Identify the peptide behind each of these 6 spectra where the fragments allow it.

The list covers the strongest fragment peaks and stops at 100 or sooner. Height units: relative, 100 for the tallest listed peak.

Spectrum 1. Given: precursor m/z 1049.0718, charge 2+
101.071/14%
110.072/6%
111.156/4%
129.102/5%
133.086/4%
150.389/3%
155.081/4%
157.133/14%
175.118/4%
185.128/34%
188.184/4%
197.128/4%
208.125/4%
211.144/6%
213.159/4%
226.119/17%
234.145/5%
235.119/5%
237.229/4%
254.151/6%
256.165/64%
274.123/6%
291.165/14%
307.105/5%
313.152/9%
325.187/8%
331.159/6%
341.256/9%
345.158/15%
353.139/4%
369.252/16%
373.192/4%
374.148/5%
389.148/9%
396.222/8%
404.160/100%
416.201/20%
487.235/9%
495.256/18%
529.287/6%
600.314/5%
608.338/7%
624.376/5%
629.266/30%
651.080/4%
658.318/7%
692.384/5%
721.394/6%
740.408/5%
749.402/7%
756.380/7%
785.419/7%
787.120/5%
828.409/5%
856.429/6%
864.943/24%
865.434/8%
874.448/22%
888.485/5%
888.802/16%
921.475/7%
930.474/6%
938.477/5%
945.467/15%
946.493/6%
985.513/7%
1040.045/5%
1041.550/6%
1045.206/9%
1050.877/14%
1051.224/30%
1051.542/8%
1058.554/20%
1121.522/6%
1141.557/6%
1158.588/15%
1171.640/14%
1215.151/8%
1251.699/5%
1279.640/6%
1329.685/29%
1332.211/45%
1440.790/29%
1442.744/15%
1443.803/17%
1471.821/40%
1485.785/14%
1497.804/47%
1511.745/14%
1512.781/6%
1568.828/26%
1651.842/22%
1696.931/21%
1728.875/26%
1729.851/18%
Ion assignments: 234.145 [y(2)] | 291.165 [y(3)] | 495.256 [y(5)] | 608.338 [y(6)] | 874.448 [y(8)] | 945.467 [y(9)] | 1058.554 [y(10)] | 1171.640 [y(11)] | 1440.790 [y(14)] | 1497.804 [y(15)] | 749.402 [y(15)²⁺] | 1568.828 [y(16)] | 1728.875 [y(17)] | 864.943 [y(17)²⁺] | 921.475 [y(18)²⁺] | 185.128 [b(2)] | 256.165 [b(3)] | 369.252 [b(4)] | 529.287 [b(5)] | 600.314 [b(6)] | 129.102 [y(1)-H2O] | 856.429 [y(8)-H2O] | 1041.550 [y(10)-NH3] | 740.408 [y(15)-H2O²⁺] | 157.133 [a(2)] | 341.256 [a(4)] | 1040.045 [parent-H2O²⁺] | 226.119 [internal-AGP] | 345.158 [internal-AIC[+57.0215]] | 110.072 [H immonium]
Best hit: IAAIC[+57.0215]AGPTALLAHEIGFGSK (90%)
Backbone bonds with an ion: 14 of 20; Protein's organism: Homo sapiens; Observed mass: 2096.129 Da

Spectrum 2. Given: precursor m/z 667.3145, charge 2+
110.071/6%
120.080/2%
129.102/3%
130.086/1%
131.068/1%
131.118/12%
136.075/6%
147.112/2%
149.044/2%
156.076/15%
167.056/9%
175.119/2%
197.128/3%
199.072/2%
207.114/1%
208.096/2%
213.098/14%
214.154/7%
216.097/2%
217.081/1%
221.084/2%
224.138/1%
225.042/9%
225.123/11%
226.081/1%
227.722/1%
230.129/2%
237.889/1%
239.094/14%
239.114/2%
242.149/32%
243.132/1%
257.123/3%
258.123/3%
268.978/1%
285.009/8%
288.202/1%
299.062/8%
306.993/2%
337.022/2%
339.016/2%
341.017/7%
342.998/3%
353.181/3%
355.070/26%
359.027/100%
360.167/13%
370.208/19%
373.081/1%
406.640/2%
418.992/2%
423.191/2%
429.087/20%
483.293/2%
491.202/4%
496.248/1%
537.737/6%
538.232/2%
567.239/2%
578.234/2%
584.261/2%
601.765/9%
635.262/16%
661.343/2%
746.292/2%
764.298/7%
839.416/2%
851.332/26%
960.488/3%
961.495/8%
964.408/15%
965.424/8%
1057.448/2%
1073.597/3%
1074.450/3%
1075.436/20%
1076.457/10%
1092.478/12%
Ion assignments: 156.076 [y(1)] | 213.098 [y(2)] | 360.167 [y(3)] | 491.202 [y(4)] | 578.234 [y(5)] | 635.262 [y(6)] | 764.298 [y(7)] | 851.332 [y(8)] | 964.408 [y(9)] | 1092.478 [y(10)] | 242.149 [b(2)] | 370.208 [b(3)] | 483.293 [b(4)] | 746.292 [y(7)-H2O] | 1074.450 [y(10)-H2O] | 1075.436 [y(10)-NH3] | 537.737 [y(10)-H2O²⁺] | 538.232 [y(10)-NH3²⁺] | 601.765 [y(11)-H2O²⁺] | 224.138 [b(2)-H2O] | 225.123 [b(2)-NH3] | 353.181 [b(3)-NH3] | 214.154 [a(2)] | 199.072 [internal-SE-H2O] | 217.081 [internal-SE] | 257.123 [internal-QQ] | 110.071 [H immonium] | 120.080 [F immonium]
Best hit: IQQLSEGSMFGH (99%)
Backbone bonds with an ion: 10 of 11; Protein's organism: Homo sapiens; Observed mass: 1332.614 Da

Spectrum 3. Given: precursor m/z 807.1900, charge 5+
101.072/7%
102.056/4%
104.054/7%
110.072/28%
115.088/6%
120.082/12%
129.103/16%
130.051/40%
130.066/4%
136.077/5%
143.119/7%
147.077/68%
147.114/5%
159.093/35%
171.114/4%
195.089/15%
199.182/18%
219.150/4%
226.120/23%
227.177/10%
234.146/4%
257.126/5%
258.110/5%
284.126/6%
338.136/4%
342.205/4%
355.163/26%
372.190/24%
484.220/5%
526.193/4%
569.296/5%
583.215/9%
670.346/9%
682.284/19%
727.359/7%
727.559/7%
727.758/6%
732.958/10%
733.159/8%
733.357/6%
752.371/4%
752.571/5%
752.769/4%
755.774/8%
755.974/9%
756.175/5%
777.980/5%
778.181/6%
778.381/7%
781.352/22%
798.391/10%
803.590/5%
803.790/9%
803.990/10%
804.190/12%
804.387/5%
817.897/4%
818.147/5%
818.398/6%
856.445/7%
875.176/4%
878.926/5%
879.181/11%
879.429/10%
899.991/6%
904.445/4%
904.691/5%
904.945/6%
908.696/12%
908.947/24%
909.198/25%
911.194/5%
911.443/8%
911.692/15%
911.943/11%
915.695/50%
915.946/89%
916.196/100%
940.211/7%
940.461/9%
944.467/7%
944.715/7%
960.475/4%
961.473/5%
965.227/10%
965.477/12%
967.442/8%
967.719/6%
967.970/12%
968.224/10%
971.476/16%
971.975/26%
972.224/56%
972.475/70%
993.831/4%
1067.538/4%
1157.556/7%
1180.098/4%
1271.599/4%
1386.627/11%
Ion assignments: 147.077 [y(1)] | 372.190 [y(3)] | 195.089 [b(2)] | 526.193 [b(5)] | 583.215 [b(6)] | 682.284 [b(7)] | 781.352 [b(8)] | 967.442 [b(9)] | 484.220 [b(9)²⁺] | 130.051 [y(1)-NH3] | 257.126 [y(2)-H2O] | 258.110 [y(2)-NH3] | 355.163 [y(3)-NH3] | 803.590 [parent-H2O⁵⁺] | 803.790 [parent-NH3⁵⁺] | 101.072 [Q immonium] | 104.054 [M immonium] | 110.072 [H immonium] | 120.082 [F immonium] | 136.077 [Y immonium] | 159.093 [W immonium] | 803.990 [parent-NH3⁵⁺ isotope] | 804.190 [parent-NH3⁵⁺ 2nd isotope] | 804.387 [parent-NH3⁵⁺ 3rd isotope]
Best hit: HGTDDGVVWMN[+0.9840]WKGSWYSMRKMSMKIRPFFPQQ (60%) or HGTDDGVVWMNWKGSWYSMRKMSMKIRPFFPQQ with an M+1 precursor (30%)
The 1 Da shift has two readings: isotope or deamidation.
Protein's organism: Homo sapiens; Observed mass: 4030.914 Da

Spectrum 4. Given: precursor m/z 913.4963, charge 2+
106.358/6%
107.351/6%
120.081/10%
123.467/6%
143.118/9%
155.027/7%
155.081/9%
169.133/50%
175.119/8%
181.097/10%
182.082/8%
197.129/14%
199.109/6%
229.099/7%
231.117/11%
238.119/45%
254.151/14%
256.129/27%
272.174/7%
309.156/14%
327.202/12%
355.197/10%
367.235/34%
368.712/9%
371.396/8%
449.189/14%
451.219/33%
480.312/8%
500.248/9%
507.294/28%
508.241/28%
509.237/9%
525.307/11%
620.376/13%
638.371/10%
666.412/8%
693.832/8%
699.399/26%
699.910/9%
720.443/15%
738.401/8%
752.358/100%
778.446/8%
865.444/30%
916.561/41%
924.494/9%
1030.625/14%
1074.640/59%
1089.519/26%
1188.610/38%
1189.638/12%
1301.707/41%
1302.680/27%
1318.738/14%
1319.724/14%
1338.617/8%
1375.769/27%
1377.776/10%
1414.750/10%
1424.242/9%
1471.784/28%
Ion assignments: 182.082 [y(1)] | 451.219 [y(4)] | 508.241 [y(5)] | 752.358 [y(7)] | 865.444 [y(8)] | 1089.519 [y(10)] | 1188.610 [y(11)] | 1301.707 [y(12)] | 1414.750 [y(13)] | 1471.784 [y(14)] | 256.129 [b(3)] | 355.197 [b(4)] | 525.307 [b(6)] | 1074.640 [b(11)] | 1318.738 [b(13)] | 1375.769 [b(14)] | 238.119 [b(3)-H2O] | 507.294 [b(6)-H2O] | 620.376 [b(7)-H2O] | 778.446 [b(16)-H2O²⁺] | 327.202 [a(4)] | 155.081 [internal-GP] | 169.133 [internal-PV-CO] | 181.097 [internal-TP-H2O] | 197.129 [internal-PV] | 199.109 [internal-TP] | 254.151 [internal-PVG] | 367.235 [internal-PVGL] | 500.248 [internal-PFGPT] | 120.081 [F immonium]
Best hit: GTPVGLIVSHLPFGPTAY (99%)
Backbone bonds with an ion: 11 of 17; Protein's organism: Homo sapiens; Observed mass: 1824.978 Da

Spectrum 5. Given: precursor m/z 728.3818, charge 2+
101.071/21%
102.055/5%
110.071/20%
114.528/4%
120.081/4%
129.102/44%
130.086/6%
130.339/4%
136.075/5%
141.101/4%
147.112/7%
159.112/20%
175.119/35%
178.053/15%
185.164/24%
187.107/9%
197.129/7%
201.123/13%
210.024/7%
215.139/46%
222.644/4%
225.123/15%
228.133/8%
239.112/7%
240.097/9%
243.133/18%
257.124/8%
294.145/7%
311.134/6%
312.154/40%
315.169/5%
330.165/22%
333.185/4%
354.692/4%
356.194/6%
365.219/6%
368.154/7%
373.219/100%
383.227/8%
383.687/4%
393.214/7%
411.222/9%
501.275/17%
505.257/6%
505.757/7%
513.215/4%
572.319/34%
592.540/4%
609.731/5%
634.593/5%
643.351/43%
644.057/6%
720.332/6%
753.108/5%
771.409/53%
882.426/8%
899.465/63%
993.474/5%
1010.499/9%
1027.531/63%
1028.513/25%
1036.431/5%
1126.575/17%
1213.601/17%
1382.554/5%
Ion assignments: 175.119 [y(1)] | 373.219 [y(3)] | 501.275 [y(4)] | 572.319 [y(5)] | 643.351 [y(6)] | 771.409 [y(7)] | 899.465 [y(8)] | 1027.531 [y(9)] | 243.133 [b(2)] | 330.165 [b(3)] | 356.194 [y(3)-NH3] | 1010.499 [y(9)-NH3] | 505.257 [y(9)-H2O²⁺] | 505.757 [y(9)-NH3²⁺] | 225.123 [b(2)-H2O] | 312.154 [b(3)-H2O] | 411.222 [b(4)-H2O] | 102.055 [a(1)] | 215.139 [a(2)] | 159.112 [internal-SV-CO] | 187.107 [internal-SV] | 201.123 [internal-LS] | 228.133 [internal-VQ] | 257.124 [internal-QQ] | 101.071 [Q immonium]
Best hit: Q[+0.9840]LSVQQQAAQPTR (99%)
Backbone bonds with an ion: 10 of 12; Protein's organism: Homo sapiens; Observed mass: 1454.749 Da

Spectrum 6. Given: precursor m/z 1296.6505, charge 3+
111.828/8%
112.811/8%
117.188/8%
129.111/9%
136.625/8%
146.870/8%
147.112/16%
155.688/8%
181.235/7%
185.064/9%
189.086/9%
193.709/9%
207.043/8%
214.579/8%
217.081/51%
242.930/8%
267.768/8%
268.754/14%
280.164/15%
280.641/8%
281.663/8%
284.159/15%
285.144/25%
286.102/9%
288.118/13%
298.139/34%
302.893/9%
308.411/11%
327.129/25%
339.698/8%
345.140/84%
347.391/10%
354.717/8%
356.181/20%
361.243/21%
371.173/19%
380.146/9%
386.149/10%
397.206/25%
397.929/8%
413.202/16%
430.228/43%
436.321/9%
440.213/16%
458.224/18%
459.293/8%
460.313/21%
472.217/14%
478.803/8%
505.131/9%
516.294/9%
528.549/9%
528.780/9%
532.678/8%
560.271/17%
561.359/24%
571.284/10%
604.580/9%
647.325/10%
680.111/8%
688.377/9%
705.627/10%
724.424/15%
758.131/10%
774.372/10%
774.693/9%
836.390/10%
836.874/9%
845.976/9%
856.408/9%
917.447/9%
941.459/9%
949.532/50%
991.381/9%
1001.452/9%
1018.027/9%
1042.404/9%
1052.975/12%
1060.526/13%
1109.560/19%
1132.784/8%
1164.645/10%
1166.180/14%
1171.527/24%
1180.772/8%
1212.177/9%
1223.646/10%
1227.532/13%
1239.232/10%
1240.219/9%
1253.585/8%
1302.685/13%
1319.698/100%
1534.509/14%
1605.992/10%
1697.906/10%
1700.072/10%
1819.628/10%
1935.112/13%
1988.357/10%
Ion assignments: 147.112 [y(1)] | 361.243 [y(3)] | 460.313 [y(4)] | 561.359 [y(5)] | 724.424 [y(6)] | 949.532 [y(9)] | 1109.560 [y(10)] | 1319.698 [y(12)] | 217.081 [b(2)] | 288.118 [b(3)] | 345.140 [b(4)] | 458.224 [b(5)] | 327.129 [b(4)-H2O] | 440.213 [b(5)-H2O] | 189.086 [a(2)] | 430.228 [a(5)] | 298.139 [internal-PAE] | 371.173 [internal-PLC[+57.0215]] | 386.149 [internal-C[+57.0215]PGA] | 397.206 [internal-PAEV] | 560.271 [internal-PAEVY]
Best hit: SEAGLPAEVYIQDHGDGTHTITYIPLC[+57.0215]PGAYTVTIK (90%)
Backbone bonds with an ion: 12 of 35; Protein's organism: Homo sapiens; Observed mass: 3886.930 Da

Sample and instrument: The biological source of the sample is Homo sapiens. Precursor fragmentation: HCD.